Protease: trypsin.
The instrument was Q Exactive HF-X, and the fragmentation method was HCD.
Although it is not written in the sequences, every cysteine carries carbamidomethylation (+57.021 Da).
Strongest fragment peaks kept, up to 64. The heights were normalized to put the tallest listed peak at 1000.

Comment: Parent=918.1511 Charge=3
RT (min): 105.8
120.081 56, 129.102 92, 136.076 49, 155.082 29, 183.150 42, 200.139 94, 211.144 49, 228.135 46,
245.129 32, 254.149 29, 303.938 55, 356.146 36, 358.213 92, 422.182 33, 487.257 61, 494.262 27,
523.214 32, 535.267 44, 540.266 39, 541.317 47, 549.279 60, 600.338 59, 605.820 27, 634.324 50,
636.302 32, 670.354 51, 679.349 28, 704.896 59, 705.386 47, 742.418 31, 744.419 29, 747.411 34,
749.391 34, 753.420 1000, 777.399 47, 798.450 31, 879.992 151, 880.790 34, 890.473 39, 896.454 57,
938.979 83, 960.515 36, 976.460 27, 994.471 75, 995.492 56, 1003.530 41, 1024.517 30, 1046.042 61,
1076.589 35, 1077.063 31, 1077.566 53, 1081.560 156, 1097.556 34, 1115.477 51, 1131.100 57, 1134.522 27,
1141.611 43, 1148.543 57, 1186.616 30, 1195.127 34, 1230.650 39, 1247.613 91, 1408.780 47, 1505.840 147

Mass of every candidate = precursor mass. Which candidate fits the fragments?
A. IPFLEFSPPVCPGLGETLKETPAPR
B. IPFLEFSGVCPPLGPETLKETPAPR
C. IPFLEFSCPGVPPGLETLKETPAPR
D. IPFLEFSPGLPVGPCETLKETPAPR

C - IPFLEFSCPGVPPGLETLKETPAPR. Totals of matched b and y ions: 10 for A, 15 for B, 18 for C and 10 for D.

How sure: high, 98%
Annotation: y14++ 753.420 | y17++ 879.992 | y14 1505.840 | b3 358.213 | b11 1247.613 | b8 994.471 | int(PFLE) 487.257 | b5 600.338 | y13++ 704.896 | b10 1148.543 | F immonium 120.081 | y20++ isotope 1077.566 | y6 670.354 | int(PFLEF) 634.324 | b2 211.144 | y5 541.317 | y13 1408.780 | y10 1141.611 | a2 183.150 | y19++ 1003.530 | b20-H2O++ 1097.556 | b6 747.411 | int(PF) 245.129 | y7 798.450 | y20++ 1077.063 | y14-H2O++ 744.419 | int(PGV) 254.149 | int(PG) 155.082 | int(PPGLE) 494.262 | b8-H2O 976.460